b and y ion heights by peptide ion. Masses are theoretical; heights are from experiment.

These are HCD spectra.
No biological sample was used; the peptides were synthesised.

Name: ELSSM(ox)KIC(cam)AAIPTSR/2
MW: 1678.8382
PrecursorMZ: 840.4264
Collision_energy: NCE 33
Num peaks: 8
175.119 497 y1
243.134 98 b2
262.151 162 y2
358.208 43 y7 2+
363.199 186 y3
573.336 999 y5
644.373 553 y6
692.328 371 b6

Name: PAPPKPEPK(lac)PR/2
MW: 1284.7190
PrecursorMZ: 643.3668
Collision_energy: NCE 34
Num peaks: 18
169.097 82 b2
175.119 12 y1
266.150 11 b3
272.172 7 y2
363.203 3 b4
398.222 29 y6 2+
462.269 44 y7 2+
510.795 64 y8 2+
559.322 999 y9 2+
569.341 92 y4
594.840 34 y10 2+
698.383 7 y5
717.393 3 b7
795.436 331 y6
923.531 48 y7
1020.584 174 y8
1117.636 56 y9
1188.674 9 y10

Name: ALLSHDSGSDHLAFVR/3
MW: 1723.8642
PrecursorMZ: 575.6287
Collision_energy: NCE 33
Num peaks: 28
175.119 518 y1
185.128 600 b2
274.187 84 y2
298.213 89 b3
371.722 190 y6 2+
385.245 28 b4
421.256 264 y3
472.751 23 y8 2+
492.293 999 y4
501.262 65 y9 2+
522.303 57 b5
544.778 180 y10 2+
560.755 185 b11 2+
602.291 378 y11 2+
605.377 645 y5
617.297 37 b12 2+
637.330 70 b6
652.815 60 b13 2+
670.821 487 y12 2+
714.337 524 y13 2+
742.436 269 y6
770.879 204 y14 2+
944.495 52 y8
983.443 321 b10
1001.516 184 y9
1088.548 390 y10
1120.502 76 b11
1203.575 479 y11

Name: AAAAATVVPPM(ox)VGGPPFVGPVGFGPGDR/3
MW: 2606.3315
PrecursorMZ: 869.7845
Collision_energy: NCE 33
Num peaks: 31
143.081 116 b2
175.119 277 y1
214.119 292 b3
285.156 309 b4
356.193 158 b5
444.220 115 y4
451.230 67 y9 2+
457.241 110 b6
479.741 27 y10 2+
501.242 278 y5
556.309 143 b7
648.310 95 y6
651.336 53 y13 2+
655.377 81 b8
699.862 449 y14 2+
705.331 316 y7
728.373 17 y15 2+
804.400 48 y8
901.453 352 y9
928.462 73 y19 2+
958.474 999 y10
976.988 851 y20 2+
996.518 111 b11
1057.542 263 y11
1204.611 109 y12
1209.630 37 b14
1301.664 354 y13
1398.716 283 y14
1455.738 161 y15
1512.759 246 y16
1611.828 87 y17

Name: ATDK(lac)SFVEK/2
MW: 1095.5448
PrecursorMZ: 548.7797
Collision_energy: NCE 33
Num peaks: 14
147.113 718 y1
173.092 369 b2
276.155 528 y2
288.119 68 b3
375.224 311 y3
405.224 95 y6 2+
462.737 71 y7 2+
513.261 87 y8 2+
522.292 235 y4
609.324 869 y5
809.440 475 y6
821.404 48 b7
924.467 999 y7
1025.515 126 y8

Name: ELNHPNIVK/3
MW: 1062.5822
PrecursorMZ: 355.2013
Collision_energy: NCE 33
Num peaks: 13
147.113 815 y1
180.136 15 y3 2+
243.134 12 b2
246.181 394 y2
285.684 90 y5 2+
354.214 314 y6 2+
359.265 122 y3
411.235 46 y7 2+
473.308 153 y4
494.236 9 b4
570.361 999 y5
705.331 11 b6
707.420 45 y6

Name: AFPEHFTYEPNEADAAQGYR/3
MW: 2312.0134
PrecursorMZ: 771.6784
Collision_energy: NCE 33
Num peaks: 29
175.119 232 y1
219.113 110 b2
338.182 59 y2
365.171 26 b6 2+
395.204 221 y3
523.262 295 y4
547.747 16 y10 2+
582.267 134 b5
594.299 406 y5
596.273 182 y11 2+
665.337 760 y6
729.336 145 b6
731.817 23 b12 2+
742.326 17 y13 2+
780.363 999 y7
830.383 119 b7
851.401 769 y8
860.368 17 b15 2+
980.443 379 y9
993.446 130 b8
1047.961 34 y18 2+
1094.486 366 y10
1122.489 548 b9
1191.539 399 y11
1320.582 46 y12
1333.585 30 b11
1483.645 31 y13
1584.693 51 y14
1731.761 31 y15

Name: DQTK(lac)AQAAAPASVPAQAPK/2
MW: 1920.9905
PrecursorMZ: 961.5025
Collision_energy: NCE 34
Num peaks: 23
147.113 29 y1
244.093 192 b2
244.166 144 y2
315.203 77 y3
345.140 62 b3
443.261 48 y4
514.298 21 y5
545.257 66 b4
611.351 999 y6
616.294 105 b5
710.420 57 y7
744.352 29 b6
797.452 72 y8
815.389 71 b7
868.489 15 y9
886.427 41 b8
957.464 34 b9
965.541 601 y10
1036.579 224 y11
1107.616 167 y12
1178.653 133 y13
1306.711 71 y14
1377.749 97 y15

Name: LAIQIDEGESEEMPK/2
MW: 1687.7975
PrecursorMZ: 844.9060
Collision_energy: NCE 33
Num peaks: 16
147.113 230 y1
185.128 850 b2
244.166 906 y2
298.213 351 b3
375.206 395 y3
426.271 369 b4
504.249 150 y4
539.355 62 b5
720.323 307 y6
849.366 67 y7
906.387 478 y8
1035.430 420 y9
1150.457 999 y10
1263.541 893 y11
1391.599 199 y12
1504.684 75 y13